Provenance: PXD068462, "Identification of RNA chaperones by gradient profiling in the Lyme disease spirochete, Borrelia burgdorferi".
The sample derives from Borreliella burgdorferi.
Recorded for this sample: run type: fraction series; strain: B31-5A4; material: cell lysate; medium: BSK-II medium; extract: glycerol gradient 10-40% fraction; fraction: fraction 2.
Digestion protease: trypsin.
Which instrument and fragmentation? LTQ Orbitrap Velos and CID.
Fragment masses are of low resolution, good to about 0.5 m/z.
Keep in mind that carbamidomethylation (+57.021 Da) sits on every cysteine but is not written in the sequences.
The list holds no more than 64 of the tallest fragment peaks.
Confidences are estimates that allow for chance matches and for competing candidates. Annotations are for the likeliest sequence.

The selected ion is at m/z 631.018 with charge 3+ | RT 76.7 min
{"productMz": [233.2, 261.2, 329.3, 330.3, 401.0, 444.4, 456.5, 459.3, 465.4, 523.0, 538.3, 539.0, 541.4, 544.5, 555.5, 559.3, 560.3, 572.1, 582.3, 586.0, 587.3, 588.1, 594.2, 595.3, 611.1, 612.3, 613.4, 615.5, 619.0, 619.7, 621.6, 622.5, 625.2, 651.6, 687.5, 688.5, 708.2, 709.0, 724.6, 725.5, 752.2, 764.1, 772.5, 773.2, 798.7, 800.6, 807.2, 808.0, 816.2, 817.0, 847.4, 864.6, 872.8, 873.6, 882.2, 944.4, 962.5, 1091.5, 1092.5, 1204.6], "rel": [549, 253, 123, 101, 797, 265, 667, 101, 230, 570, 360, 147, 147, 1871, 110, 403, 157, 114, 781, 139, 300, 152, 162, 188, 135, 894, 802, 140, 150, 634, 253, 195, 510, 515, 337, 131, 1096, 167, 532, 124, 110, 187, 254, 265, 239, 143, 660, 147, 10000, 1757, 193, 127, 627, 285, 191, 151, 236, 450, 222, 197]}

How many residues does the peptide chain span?
Number of residues: 16.

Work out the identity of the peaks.
444.4 y4+
559.3 y5+ +D
687.5 y6+ +K
401.0 y7++ +I
465.4 y8++ +E
523.0 y9++ +D
587.3 y10++ +E
651.6 y11++ +K
708.2 y12++ +L
816.2 y14++ +SE
544.5 y14+++
261.2 b2+ +FL
962.5 b8+
1091.5 b9+ +E
724.6 b12++ +IKD
233.2 a2+
625.2 precursor-H2O+++
560.3 y5+ M+1
688.5 y6+ M+1
1092.5 b9+ M+1

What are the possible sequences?
FLSELKEDEIKDLLAK
Assignment confidence: 99%

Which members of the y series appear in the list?
y4, y5, y6, y7, y8, y9, y10, y11, y12 and y14.